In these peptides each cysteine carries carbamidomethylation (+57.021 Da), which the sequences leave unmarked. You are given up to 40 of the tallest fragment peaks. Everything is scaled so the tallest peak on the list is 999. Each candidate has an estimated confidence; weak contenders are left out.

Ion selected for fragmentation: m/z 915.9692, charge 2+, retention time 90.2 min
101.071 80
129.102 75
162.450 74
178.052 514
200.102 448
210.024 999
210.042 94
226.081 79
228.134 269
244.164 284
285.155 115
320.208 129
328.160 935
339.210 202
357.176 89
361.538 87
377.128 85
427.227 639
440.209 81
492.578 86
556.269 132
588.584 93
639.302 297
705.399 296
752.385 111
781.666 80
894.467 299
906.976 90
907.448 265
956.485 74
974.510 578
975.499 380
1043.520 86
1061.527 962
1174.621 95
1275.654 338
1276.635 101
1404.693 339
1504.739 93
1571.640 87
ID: (carb)-GVQVETISPGDGRTFPK
Posterior probability: 0.99
Chemical formula: C79H127N23O27; Theoretical neutral mass: 1829.9272 Da; Matched intensity: 64%; Backbone bonds with an ion: 9 of 16; Protein: Peptidyl-prolyl cis-trans isomerase FKBP1A (FKBP1A, P62942); Position in protein: 2-18; Observed mass: 1829.924 Da; Order taken from the database: G1-V2, P9-D11, G12-F15, P16-K17
Peak labels: [(101.07, "Q immonium"), (129.10, "y1-H2O"), (200.10, "b2"), (228.13, "VQ internal"), (244.16, "y2"), (328.16, "b3"), (357.18, "QVE internal"), (427.23, "b4"), (556.27, "b5"), (639.30, "b6-H2O"), (705.40, "y6"), (752.39, "y14++"), (906.98, "precursor-H2O++"), (907.45, "precursor-NH3++"), (956.49, "y9-H2O"), (974.51, "y9"), (1043.52, "y10-H2O"), (1061.53, "y10"), (1174.62, "y11"), (1275.65, "y12"), (1404.69, "y13")]

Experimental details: This sample is of Homo sapiens origin. The sample: material: UPS1 protein standard spike-in; dose: 300 fmol UPS1; method: Q Exactive shotgun LC-MS/MS. Peptides were produced with trypsin as the protease. Tandem mass spectra were obtained by HCD.